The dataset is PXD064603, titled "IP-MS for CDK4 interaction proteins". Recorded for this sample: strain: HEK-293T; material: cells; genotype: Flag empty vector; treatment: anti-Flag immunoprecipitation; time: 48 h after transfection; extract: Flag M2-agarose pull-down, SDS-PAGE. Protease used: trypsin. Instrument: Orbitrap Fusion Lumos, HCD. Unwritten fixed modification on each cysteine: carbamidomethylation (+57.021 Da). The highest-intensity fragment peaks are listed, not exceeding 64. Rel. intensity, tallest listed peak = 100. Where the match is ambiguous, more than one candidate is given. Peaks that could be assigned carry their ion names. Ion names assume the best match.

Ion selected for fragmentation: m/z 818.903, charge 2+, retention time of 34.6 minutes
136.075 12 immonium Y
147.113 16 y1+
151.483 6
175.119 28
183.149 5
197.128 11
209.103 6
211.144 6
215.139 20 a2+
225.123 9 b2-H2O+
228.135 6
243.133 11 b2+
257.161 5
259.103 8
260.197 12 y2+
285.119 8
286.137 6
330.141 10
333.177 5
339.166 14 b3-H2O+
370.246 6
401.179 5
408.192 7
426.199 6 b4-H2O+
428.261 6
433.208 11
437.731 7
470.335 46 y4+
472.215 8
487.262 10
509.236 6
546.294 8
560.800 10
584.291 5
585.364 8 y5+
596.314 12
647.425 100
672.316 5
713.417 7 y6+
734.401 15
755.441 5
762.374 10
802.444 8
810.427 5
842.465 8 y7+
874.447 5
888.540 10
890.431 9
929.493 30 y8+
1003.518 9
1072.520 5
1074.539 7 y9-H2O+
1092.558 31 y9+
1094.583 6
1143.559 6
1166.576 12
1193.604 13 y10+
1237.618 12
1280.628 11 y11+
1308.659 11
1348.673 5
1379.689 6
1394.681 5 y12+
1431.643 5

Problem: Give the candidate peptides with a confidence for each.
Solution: ELNSTYSEQDPLLK
Probability: 90%
Next best: n/a

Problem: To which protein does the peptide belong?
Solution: Small subunit processome component 20 homolog (UTP20, O75691), residues 2677 to 2690.

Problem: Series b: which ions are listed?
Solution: b2.

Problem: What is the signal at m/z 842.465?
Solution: Peak at m/z 842.465, assigned y7+: the last 7 residues (EQDPLLK), charge 1+.